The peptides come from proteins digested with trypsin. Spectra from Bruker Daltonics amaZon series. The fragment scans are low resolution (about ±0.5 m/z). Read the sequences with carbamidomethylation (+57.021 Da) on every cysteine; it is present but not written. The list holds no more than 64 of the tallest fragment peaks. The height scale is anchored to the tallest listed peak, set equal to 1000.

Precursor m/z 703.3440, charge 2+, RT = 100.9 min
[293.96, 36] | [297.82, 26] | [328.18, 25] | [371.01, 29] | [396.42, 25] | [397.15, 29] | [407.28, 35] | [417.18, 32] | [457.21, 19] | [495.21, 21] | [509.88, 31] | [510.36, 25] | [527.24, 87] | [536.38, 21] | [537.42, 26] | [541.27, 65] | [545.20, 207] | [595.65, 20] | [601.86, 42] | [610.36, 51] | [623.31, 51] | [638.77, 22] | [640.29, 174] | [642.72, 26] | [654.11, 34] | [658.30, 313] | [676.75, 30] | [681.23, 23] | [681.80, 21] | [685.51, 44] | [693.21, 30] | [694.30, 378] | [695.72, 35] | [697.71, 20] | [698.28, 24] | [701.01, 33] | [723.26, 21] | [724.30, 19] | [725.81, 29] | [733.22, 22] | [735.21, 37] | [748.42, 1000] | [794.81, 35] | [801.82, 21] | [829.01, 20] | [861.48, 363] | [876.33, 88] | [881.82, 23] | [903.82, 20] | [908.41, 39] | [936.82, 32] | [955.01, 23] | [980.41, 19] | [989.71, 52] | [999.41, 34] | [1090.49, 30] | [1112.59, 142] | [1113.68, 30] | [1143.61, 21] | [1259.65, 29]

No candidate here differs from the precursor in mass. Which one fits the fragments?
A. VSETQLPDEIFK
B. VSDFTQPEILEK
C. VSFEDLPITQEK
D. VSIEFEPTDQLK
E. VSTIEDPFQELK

A. b and y ions matched: 16 for A, 3 for B, 4 for C, 5 for D and 4 for E.

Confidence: 99%
Fragment assignments:
mz,ion
748.42,y6+
694.30,parent-H2O++
861.48,y7+
658.30,b6+
545.20,b5+
640.29,b6-H2O+
1112.59,b10+
527.24,b5-H2O+
610.36,y10++
407.28,y3+
999.41,b9+
417.18,b4+
1113.68,b10+ iso1
1090.49,y9+
1259.65,b11+
536.38,y4+